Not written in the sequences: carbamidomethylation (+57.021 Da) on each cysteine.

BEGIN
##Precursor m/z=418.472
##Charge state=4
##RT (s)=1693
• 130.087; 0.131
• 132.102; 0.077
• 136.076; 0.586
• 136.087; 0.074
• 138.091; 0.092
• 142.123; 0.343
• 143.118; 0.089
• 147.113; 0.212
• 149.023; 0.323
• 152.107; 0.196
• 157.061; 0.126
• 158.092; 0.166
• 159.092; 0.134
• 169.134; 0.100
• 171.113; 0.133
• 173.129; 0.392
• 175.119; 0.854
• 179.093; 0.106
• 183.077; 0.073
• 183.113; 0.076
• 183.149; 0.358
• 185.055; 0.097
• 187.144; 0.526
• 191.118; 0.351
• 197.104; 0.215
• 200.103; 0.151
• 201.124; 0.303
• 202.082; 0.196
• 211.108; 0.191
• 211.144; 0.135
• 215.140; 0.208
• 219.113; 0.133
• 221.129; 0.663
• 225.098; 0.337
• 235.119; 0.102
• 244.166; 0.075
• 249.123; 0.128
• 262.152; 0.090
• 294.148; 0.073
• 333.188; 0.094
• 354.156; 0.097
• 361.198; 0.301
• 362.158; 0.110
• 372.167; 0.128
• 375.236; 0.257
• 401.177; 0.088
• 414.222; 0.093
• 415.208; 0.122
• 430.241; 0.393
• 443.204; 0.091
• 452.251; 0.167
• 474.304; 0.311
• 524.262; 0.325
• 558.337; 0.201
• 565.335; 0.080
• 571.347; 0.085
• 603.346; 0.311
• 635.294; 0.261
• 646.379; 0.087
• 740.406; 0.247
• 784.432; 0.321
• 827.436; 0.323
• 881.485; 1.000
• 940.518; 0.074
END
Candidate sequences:
1) VTFAFSHPPEKPGTR	0.99
Modifications: none
Elemental formula: C77H115N21O21
Monoisotopic mass: 1669.8576 Da
Bonds covered: 7 of 14
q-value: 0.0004
Protein: Adhesion G protein-coupled receptor E5 (ADGRE5, F6T9B3)
Protein's organism: Equus caballus
Order taken from the database: V1-T2, F3-H7, P9-E10, G13-T14
Matched peaks:
  175.119 y1
  333.188 y3
  430.241 y4
  558.337 y5
  784.432 y7
  262.152 y7^3
  881.485 y8
  201.124 b2
  158.092 y1-NH3
  183.113 b2-H2O
  173.129 a2
  354.156 int. FSH-H2O
  372.167 int. FSH
  443.204 int. AFSH
  452.251 int. PPEK

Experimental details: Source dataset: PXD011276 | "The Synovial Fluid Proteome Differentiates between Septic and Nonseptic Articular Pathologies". Organism(s): Equus caballus. Conditions of this sample: material: synovial fluid; health: osteoarthritis; extract: ProteoMiner low-abundance protein enrichment, on-bead tryptic digest. For digestion, trypsin was used. Mass spectrometer: Q Exactive.